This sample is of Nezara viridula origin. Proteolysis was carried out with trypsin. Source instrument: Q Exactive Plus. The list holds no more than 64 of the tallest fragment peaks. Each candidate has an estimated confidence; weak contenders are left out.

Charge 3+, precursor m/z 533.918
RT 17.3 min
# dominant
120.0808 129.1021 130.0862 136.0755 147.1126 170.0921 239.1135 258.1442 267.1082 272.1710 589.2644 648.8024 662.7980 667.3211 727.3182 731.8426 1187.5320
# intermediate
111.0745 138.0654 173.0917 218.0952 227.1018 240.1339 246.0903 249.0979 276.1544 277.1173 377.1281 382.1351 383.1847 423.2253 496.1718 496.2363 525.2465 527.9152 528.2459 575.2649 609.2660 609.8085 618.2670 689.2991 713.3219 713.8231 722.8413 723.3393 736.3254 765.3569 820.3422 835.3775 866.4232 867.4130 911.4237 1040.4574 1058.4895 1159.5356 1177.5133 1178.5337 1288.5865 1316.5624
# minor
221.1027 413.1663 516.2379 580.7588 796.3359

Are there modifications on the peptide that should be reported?
No modifications to list.

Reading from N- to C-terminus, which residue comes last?
K (lysine).

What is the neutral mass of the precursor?
1598.732 Da, from (m/z − 1.00728) × 3.

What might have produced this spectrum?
{"HEDNLRPEGEFEK": "very high, 99%"}

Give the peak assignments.
ion	m/z
imm F	120.0808
y1-18	129.1021
y1-17	130.0862
y1	147.1126
int. PE	227.1018
a2	239.1135
b2-18	249.0979
y2-18	258.1442
b2	267.1082
y2	276.1544
int. EF	277.1173
b3	382.1351
b6^2	383.1847
int. PEGE	413.1663
y3	423.2253
b8^2	496.2363
p-18^3	527.9152
p-17^3	528.2459
b10^2	589.2644
b5	609.2660
y10^2	609.8085
b11^2	662.7980
y11^2	667.3211
y12-18^2	722.8413
y12-18^2+i	723.3393
b12^2	727.3182
y12^2	731.8426
b6	765.3569
y7	835.3775
b10	1177.5133
Likely co-fragmented peptide: NMMAAC(+57.02)DPR (2+, m/z 533.22): b2 246.0903, y2 272.1710, b3 377.1281, y5 618.2670, y6 689.2991, y7 820.3422